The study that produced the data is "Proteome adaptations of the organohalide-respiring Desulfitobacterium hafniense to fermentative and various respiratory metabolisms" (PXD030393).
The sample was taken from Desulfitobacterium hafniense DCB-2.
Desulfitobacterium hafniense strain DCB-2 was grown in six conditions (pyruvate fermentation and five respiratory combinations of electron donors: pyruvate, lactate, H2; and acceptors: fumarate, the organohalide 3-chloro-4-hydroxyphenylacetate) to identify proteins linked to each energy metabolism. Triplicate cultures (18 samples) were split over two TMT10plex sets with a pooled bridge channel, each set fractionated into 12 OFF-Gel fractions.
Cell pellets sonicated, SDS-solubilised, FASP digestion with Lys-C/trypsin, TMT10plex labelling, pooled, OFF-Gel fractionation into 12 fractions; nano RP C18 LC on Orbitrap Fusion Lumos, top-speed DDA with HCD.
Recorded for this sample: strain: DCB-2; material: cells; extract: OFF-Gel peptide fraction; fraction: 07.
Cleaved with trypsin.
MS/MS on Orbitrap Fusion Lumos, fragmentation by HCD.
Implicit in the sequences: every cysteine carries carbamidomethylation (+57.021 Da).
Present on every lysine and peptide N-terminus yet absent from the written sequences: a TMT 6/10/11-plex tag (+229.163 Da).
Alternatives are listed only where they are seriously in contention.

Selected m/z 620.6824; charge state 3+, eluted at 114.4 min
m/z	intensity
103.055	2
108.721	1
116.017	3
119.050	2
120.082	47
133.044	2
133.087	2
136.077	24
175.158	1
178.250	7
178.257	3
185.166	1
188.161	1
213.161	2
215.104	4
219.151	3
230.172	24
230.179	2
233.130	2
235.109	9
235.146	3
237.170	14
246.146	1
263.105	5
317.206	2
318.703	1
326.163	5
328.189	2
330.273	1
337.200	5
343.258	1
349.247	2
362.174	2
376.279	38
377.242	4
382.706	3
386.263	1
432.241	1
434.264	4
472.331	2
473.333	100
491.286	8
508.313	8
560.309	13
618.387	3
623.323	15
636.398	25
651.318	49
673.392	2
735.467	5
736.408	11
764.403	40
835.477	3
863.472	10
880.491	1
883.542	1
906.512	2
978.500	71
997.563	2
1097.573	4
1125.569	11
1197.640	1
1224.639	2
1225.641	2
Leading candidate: FGGCLVDFVYPK [near certain, 99%]
Modifications: only the fixed ones; Molecular formula: C83[13C]8H136N16[15N]2O21S; Calculated monoisotopic mass: 1859.0057 Da; Error: +10.6 ppm; Intensity explained: 87%; Bonds covered: 11 of 11; Protein: 4Fe-4S ferredoxin-type domain-containing protein (Dhaf_3083, B8G045); Location: 477-488
Ions assigned: 120.08 = imm. F; 133.04 = imm. C(cam); 136.08 = imm. Y; 185.17 = internal LV-CO; 213.16 = internal LV; 215.10 = internal VD; 230.17 = cleaved tag; 235.11 = internal DF-CO; 237.17 = y2++; 263.11 = internal DF; 318.70 = y3++; 328.19 = internal LVD; 349.25 = a1; 362.17 = internal VDF; 376.28 = y1; 377.24 = b1; 434.26 = b2; 473.33 = y2; 491.29 = b3; 618.39 = y3-H2O; 623.32 = a4; 636.40 = y3; 651.32 = b4; 735.47 = y4; 736.41 = a5; 764.40 = b5; 835.48 = a6; 863.47 = b6; 978.50 = b7; 997.56 = y6; 1097.57 = a8; 1125.57 = b8; 1224.64 = b9; 1225.64 = b9 13C